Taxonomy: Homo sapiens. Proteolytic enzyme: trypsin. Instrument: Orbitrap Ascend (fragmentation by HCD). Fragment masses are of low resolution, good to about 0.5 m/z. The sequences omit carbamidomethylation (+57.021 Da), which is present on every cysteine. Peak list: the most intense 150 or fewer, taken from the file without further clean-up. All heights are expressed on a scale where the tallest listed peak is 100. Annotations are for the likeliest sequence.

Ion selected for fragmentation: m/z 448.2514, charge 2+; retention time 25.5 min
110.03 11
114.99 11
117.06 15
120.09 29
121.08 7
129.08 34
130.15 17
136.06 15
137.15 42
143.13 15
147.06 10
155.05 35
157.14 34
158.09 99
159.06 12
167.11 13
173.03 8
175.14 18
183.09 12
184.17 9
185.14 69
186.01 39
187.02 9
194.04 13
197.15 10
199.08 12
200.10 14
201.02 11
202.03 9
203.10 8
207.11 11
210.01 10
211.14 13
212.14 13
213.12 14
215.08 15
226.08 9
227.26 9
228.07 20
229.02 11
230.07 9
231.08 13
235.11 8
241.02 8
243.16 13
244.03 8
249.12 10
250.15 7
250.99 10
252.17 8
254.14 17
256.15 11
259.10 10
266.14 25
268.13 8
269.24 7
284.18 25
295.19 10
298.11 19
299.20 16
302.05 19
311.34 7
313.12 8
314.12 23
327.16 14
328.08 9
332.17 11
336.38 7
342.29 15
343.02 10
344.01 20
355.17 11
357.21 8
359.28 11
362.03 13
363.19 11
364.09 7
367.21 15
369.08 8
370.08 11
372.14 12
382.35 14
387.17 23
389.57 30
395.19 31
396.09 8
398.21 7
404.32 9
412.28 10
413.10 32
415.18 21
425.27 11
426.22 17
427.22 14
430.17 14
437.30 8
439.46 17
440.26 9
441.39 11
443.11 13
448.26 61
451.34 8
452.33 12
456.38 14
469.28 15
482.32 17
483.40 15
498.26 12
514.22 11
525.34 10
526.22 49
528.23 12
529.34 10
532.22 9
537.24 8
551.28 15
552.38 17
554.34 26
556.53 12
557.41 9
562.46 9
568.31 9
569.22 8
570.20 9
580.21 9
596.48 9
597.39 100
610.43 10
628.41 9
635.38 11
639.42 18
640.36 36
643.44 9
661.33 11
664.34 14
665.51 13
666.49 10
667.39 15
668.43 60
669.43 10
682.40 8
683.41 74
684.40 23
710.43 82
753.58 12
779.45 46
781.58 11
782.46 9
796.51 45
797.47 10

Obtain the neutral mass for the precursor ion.
The expression (m/z − 1.00728) × 2 evaluates to 894.488 Da.

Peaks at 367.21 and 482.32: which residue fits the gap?
Difference 115.11, in line with aspartate (D) (residue mass 115.03).

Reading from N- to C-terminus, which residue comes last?
Lysine (K)

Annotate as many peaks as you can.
[(155.05, "y1"), (254.14, "y2"), (367.21, "y3"), (482.32, "y4"), (597.39, "y5"), (668.43, "y6"), (796.51, "y7"), (228.07, "b2"), (137.15, "y1-H2O"), (211.14, "b2-NH3"), (200.10, "a2"), (439.46, "precursor-H2O++"), (669.43, "y6 isotope"), (797.47, "y7 isotope")]

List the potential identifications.
VQADDLVK(+8.01)
Chance of being right: 0.99